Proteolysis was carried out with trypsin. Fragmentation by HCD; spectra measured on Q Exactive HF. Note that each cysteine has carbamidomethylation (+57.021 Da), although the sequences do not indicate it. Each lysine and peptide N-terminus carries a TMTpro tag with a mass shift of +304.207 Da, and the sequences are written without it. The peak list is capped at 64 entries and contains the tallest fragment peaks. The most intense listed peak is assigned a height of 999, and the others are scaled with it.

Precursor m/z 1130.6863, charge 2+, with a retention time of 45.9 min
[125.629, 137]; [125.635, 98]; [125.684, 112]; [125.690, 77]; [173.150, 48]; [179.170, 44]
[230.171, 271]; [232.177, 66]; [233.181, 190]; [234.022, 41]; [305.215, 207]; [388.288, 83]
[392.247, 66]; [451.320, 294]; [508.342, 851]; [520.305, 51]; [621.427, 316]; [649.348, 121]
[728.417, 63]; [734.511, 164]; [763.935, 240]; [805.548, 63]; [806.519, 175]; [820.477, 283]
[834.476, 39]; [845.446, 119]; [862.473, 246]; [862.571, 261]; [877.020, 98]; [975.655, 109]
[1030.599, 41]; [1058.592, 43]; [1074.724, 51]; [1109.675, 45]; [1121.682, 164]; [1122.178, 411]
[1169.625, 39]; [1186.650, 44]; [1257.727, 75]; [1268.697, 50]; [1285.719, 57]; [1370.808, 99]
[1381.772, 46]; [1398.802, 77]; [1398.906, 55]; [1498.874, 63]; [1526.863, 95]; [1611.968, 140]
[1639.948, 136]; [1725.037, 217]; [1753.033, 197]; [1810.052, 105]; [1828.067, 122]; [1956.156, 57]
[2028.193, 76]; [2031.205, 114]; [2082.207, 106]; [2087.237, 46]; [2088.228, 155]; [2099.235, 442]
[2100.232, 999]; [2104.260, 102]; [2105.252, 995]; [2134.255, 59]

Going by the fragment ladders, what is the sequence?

The precursor appears at m/z 1130.6863 with charge 2+; its neutral mass is 2259.358 Da.

y ladder (C-terminus first), start = water + proton (19.018):
y1 451.320: +432.302 = K(+304.21)
y2 508.342: +57.022 = G
y3 621.427: +113.085 = L/I
y4 734.511: +113.084 = L/I
y5 805.548: +71.037 = A
y6 862.571: +57.023 = G
y7 975.655: +113.084 = L/I
y8 1074.724: +99.069 = V
y(n) 1398.906: +324.182 = an unassigned stretch
MH+ minus the last y ion: 861.46 = an unassigned stretch

b ladder as read from the N-terminus, with a proton (1.007) as the base:
b1 392.247: +391.240 = S with the terminal +304.21
b2 520.305: +128.058 = Q
b3 649.348: +129.043 = E
b5 862.473: +213.125 = possibly G + R, or N + V
b7 1058.592: +196.119 = possibly P + V
b8 1186.650: +128.058 = Q
b9 1285.719: +99.069 = V
b10 1398.802: +113.083 = L/I
b(n) 1526.863: +128.061 = possibly Q, or A + G
b(n) 1639.948: +113.085 = L/I
b(n) 1753.033: +113.085 = L/I
b(n) 1810.052: +57.019 = G
(MH+ - H2O) less the final b ion: 432.30 = K(+304.21)

That gives SQE<gap 213.125><gap 196.119>QVLGALLGK; these steps do not settle the rest. L is written for L/I.

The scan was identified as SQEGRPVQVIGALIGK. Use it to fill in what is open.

GR weighs 213.123, for the gap of 213.125.
PV weighs 196.121, for the gap of 196.119.
Total: 2259.356 Da calculated, 2259.358 Da from the precursor.

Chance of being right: 99%
Marked peaks: 451.320 y1 +K | 508.342 y2 +G | 621.427 y3 +I | 734.511 y4 +L | 805.548 y5 +A | 862.571 y6 +G | 975.655 y7 +I | 1074.724 y8 +V | 1398.906 y11 +PVQ | 806.519 y13^2 +GR | 392.247 b1 +S | 520.305 b2 +Q | 649.348 b3 +E | 862.473 b5 +GR | 1058.592 b7 +PV | 1186.650 b8 +Q | 1285.719 b9 +V | 1398.802 b10 +I | 728.417 b11^2 +G | 1526.863 b12 +A | 763.935 b12^2 | 1639.948 b13 +L | 820.477 b13^2 | 1753.033 b14 +I | 877.020 b14^2 | 1810.052 b15 +G | 845.446 b5-17 | 1169.625 b8-17 | 1268.697 b9-17 | 1381.772 b10-17 | 834.476 a5 | 1030.599 a7 | 1257.727 a9 | 1370.808 a10 | 1498.874 a12 | 1725.037 a14 | 1121.682 prec-18^2 | 1122.178 prec-17^2 | 305.215 intact tag